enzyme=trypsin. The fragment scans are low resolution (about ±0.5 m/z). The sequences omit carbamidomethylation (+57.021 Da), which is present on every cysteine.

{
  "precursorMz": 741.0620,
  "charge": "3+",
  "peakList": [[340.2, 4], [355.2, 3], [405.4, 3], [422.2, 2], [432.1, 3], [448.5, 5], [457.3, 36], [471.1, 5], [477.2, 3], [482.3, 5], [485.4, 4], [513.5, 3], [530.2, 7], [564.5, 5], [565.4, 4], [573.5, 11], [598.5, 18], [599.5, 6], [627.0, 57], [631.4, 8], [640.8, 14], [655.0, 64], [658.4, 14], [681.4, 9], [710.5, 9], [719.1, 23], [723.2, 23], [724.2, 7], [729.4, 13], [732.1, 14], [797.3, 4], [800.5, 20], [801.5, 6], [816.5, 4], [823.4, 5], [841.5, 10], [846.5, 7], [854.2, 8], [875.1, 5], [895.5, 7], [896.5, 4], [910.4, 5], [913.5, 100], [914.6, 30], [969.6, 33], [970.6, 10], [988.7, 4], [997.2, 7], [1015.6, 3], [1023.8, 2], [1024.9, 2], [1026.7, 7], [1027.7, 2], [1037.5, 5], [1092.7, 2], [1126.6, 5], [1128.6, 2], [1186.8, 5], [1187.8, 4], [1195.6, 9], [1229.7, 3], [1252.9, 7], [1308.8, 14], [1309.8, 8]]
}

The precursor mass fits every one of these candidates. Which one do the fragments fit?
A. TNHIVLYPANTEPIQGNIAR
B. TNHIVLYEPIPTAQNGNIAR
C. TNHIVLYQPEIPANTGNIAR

Pick C, TNHIVLYQPEIPANTGNIAR.

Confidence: high, 99%
Fragment annotation: y(9) (913.5), b(11)^2+ (655.0), y(12)^2+ (627.0), y(9)^2+ (457.3), b(8) (969.6), y(9) isotope (914.6), b(10)^2+ (598.5), b(11) (1308.8), b(8) isotope (970.6), b(7) (841.5), b(10) (1195.6), y(6) (631.4), b(11) isotope (1309.8), y(9)-H2O (895.5), y(10) (1026.7), b(15)^2+ (846.5), b(16)^2+ (875.1), b(18)^2+ (988.7), b(8)^2+ (485.4), y(8) (816.5), y(10) isotope (1027.7)